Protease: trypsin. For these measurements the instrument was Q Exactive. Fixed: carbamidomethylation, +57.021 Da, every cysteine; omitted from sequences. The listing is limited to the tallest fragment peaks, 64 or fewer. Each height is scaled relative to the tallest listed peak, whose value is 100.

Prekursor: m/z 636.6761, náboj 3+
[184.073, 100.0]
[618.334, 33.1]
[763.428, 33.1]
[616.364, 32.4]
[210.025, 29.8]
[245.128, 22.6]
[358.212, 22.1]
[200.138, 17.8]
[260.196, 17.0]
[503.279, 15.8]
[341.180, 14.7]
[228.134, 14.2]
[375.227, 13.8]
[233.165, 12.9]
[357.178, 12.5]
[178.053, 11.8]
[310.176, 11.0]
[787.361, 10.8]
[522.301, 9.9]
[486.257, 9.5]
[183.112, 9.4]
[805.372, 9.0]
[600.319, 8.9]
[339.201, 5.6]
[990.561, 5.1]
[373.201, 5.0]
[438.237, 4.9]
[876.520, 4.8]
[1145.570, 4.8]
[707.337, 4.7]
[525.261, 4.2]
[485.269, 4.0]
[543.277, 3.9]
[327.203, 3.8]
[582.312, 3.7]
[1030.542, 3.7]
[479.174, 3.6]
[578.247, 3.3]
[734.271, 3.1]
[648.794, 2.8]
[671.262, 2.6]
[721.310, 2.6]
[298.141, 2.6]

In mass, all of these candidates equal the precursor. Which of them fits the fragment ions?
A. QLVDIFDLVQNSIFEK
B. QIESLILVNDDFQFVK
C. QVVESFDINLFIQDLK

C; QVVESFDINLFIQDLK. The number of matched b and y ions is 0 for A, 0 for B and 12 for C.

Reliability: very strong, 99%
Ions assigned:
ion	m/z
y2+ +LK	260.196
y3+ +D	375.227
y4+ +Q	503.279
y5+ +I	616.364
y6+ +F	763.428
y7+ +L	876.520
y8+ +N	990.561
b2+ +QV	228.134
b3+ +V	327.203
b5+ +ES	543.277
b7+ +FD	805.372
b10+ +INL	1145.570
y4-H2O+	485.269
y4-NH3+	486.257
b3-NH3+	310.176
b4-H2O+	438.237
b5-H2O+	525.261
b7-H2O+	787.361
a2+	200.138
int. IQD	357.178
int. ESFD	479.174